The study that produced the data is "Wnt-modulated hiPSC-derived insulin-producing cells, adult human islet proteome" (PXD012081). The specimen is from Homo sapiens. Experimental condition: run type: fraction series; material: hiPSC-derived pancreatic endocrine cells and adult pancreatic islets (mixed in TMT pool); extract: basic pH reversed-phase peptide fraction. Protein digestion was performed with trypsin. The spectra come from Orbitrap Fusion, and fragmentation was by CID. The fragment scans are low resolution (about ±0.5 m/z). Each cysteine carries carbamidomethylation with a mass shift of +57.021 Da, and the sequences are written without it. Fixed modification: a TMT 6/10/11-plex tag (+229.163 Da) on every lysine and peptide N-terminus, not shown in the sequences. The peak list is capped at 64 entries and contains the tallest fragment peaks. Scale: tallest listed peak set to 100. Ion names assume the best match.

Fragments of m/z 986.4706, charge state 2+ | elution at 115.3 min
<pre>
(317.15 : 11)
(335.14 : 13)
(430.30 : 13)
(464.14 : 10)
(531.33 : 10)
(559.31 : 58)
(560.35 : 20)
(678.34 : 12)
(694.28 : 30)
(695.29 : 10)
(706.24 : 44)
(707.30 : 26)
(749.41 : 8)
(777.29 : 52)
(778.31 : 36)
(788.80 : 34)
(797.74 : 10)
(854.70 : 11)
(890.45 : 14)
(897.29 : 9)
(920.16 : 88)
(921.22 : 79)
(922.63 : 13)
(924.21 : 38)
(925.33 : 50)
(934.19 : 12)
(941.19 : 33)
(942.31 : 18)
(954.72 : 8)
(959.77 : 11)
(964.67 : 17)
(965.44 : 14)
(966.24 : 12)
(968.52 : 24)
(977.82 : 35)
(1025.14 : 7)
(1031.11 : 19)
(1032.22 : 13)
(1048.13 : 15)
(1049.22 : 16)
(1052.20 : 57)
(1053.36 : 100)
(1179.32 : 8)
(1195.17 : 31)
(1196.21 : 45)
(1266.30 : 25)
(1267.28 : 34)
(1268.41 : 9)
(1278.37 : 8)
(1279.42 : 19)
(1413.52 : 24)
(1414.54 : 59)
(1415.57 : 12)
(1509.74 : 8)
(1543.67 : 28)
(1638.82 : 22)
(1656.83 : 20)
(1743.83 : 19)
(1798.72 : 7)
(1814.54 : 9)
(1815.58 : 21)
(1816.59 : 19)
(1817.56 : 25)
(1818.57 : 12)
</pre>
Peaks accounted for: 335.14 -> y(2); 464.14 -> y(3); 694.28 -> y(5); 920.16 -> y(7); 1048.13 -> y(8); 1195.17 -> y(9); 1266.30 -> y(10); 1413.52 -> y(11); 317.15 -> b(1); 430.30 -> b(2); 559.31 -> b(3); 706.24 -> b(4); 777.29 -> b(5); 924.21 -> b(6); 1052.20 -> b(7); 1278.37 -> b(9); 531.33 -> a(3); 678.34 -> a(4); 749.41 -> a(5); 560.35 -> b(3) 13C; 695.29 -> y(5) 13C
Proposed peptide: SLEFAFQPETEECR, probability 0.99
Modifications: only the fixed ones | Precursor error: +1.0 ppm | Share of listed intensity explained: 37% | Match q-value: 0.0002 | Protein match: FRAS1-related extracellular matrix protein 2 (FREM2, Q5SZK8) | Protein positions: 204-217 | Residues whose order the peaks leave open: P8-E9, T10-E11, C13-R14